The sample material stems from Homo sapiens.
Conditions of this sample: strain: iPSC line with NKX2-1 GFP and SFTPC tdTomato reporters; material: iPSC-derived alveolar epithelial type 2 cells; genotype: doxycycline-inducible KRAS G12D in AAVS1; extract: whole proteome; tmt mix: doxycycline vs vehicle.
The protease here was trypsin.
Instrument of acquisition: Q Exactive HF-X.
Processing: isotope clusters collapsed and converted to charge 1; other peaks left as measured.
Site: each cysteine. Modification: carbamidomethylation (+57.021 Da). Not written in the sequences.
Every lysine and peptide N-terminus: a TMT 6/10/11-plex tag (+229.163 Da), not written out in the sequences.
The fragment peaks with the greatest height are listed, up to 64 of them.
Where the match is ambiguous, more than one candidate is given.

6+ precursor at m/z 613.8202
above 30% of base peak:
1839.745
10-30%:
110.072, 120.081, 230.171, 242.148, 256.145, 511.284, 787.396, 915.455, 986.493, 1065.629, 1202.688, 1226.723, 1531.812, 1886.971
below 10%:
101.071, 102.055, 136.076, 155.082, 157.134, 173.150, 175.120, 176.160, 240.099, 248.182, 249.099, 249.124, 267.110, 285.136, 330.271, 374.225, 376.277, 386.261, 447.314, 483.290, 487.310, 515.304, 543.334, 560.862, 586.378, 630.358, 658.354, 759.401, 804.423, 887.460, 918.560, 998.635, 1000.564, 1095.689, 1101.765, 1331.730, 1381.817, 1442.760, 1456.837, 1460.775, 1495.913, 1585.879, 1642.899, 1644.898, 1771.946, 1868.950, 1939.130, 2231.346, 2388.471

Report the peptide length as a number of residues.
Residue count: 26.

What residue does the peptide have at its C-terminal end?
R = arginine.

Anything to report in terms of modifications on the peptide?
Yes, the peptide bears oxidation on M14.

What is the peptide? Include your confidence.
SGHFEQAIKEGEDM[Oxidation]IAEEHFGSEKIR (0.99)

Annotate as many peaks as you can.
y1	175.120
y6	918.560
y7	1065.629
y8	1202.688
y9	1331.730
y10	1460.775
y11	1531.812
y12	1644.898
b2	374.225
b3	511.284
b3(2+)	256.145
b4	658.354
b5	787.396
b6	915.455
b7	986.493
b9	1456.837
b10	1585.879
b11	1642.899
b12	1771.946
b13	1886.971
y10-H2O	1442.760
y13-H2O(2+)	887.460
b13-H2O	1868.950
a3	483.290
a4	630.358
a5	759.401
int(EH-H2O)	249.099
int(EH)	267.110
int(HF)	285.136
int(KE)	487.310
Imm-Q	101.071
Imm-E	102.055
Imm-H	110.072
Imm-F	120.081
cleaved tag	230.171

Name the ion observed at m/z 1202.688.
m/z 1202.688 is assigned as y8, that is, the last 8 residues (HFGSEKIR), charge 1+.